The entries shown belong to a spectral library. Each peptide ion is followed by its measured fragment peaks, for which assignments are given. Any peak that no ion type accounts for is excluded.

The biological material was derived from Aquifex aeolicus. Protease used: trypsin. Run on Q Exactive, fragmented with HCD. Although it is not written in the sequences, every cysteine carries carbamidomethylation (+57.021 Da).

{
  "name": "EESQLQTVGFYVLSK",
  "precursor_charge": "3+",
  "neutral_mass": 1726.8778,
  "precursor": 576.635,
  "moz": [215.139, 234.145, 241.082, 347.229, 368.159, 446.298, 456.171, 467.226, 474.182, 569.257, 587.268, 609.361, 756.434, 798.362, 813.451, 912.517, 1013.562],
  "RelativeIntensity": [0.18, 0.26, 0.24, 0.27, 0.30, 0.17, 0.27, 0.21, 0.14, 0.17, 0.15, 0.26, 0.16, 0.15, 1.00, 0.17, 0.23],
  "ion": ["y4-NH3++", "y2+", "b2-H2O+", "y3+", "internal-GFY", "y4+", "b4-H2O+", "internal-VGFY", "b4+", "b5-H2O+", "b5+", "y5+", "y6+", "b7-H2O+", "y7+", "y8+", "y9+"]
}
Posterior probability: 99%

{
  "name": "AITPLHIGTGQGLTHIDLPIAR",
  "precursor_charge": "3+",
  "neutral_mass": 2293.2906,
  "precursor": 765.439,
  "moz": [157.133, 175.120, 185.129, 215.139, 251.150, 286.176, 348.202, 456.294, 461.285, 467.777, 478.299, 518.302, 569.377, 633.369, 670.381, 684.402, 704.063, 746.442, 759.438, 774.924, 797.491, 831.469, 891.475, 900.000, 934.546, 956.543, 1005.070, 1035.603, 1055.602, 1146.609, 1205.685, 1360.751, 1548.841],
  "RelativeIntensity": [0.67, 0.26, 0.68, 0.21, 0.14, 0.25, 0.24, 0.38, 0.14, 0.40, 0.16, 0.12, 0.64, 0.19, 1.00, 0.70, 0.61, 0.21, 0.30, 0.92, 0.59, 0.67, 0.12, 0.58, 0.36, 0.16, 0.60, 0.32, 0.23, 0.16, 0.12, 0.14, 0.16],
  "ion": ["a2+", "y1+", "b2+", "internal-IT", "internal-LH", "b3+", "internal-PLH", "y4+", "internal-PLHI", "y8++", "b5-H2O+", "y9++", "y5+", "b6+", "y19+++", "y6+", "y20+++", "b7+", "parent-H2O+++", "y15++", "y7+", "y16++", "y17-NH3++", "y17++", "y8+", "y18++", "y19++", "y9+", "y20++", "b12+", "y11+", "b14+", "y15+"]
}
Posterior probability: 99%

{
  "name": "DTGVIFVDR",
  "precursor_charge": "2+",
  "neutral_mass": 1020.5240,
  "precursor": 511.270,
  "moz": [157.097, 158.092, 175.119, 189.087, 199.071, 217.082, 233.164, 256.093, 258.144, 261.159, 270.181, 273.119, 274.103, 290.145, 325.186, 345.176, 355.159, 372.188, 373.171, 389.214, 502.759, 519.255, 536.283, 632.341, 649.367, 748.435, 805.456],
  "RelativeIntensity": [0.02, 0.02, 0.23, 0.28, 0.18, 0.15, 0.03, 0.45, 0.03, 0.05, 0.02, 0.04, 0.24, 0.05, 0.02, 0.18, 0.03, 0.03, 0.13, 0.13, 0.02, 0.03, 0.59, 0.02, 1.00, 0.12, 0.55],
  "ion": ["internal-GV", "y1-NH3+", "y1+", "a2+", "b2-H2O+", "b2+", "internal-IF-CO", "b3-H2O+", "internal-TGV", "internal-IF", "internal-GVI", "y2-NH3+", "b3+", "y2+", "y5++", "a4+", "b4-H2O+", "y3-NH3+", "b4+", "y3+", "parent-NH3++", "y4-NH3+", "y4+", "y5-NH3+", "y5+", "y6+", "y7+"]
}
Posterior probability: 99%

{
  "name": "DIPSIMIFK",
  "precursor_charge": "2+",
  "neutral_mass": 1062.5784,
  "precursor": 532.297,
  "moz": [157.097, 167.081, 185.092, 201.123, 217.136, 229.118, 233.165, 245.131, 261.159, 294.181, 298.175, 332.163, 407.266, 418.241, 429.217, 538.306, 542.300, 651.394, 738.422, 835.473],
  "RelativeIntensity": [0.08, 0.04, 0.13, 1.00, 0.02, 0.14, 0.06, 0.04, 0.03, 0.14, 0.12, 0.06, 0.06, 0.52, 0.17, 0.11, 0.11, 0.11, 0.37, 0.48],
  "ion": ["internal-PS-CO", "internal-PS-H2O", "internal-PS", "a2+", "internal-IM-CO", "b2+", "internal-IF-CO", "internal-IM", "internal-IF", "y2+", "a3+", "internal-SIM", "y3+", "y7++", "internal-PSIM", "y4+", "internal-PSIMI", "y5+", "y6+", "y7+"]
}
Posterior probability: 99%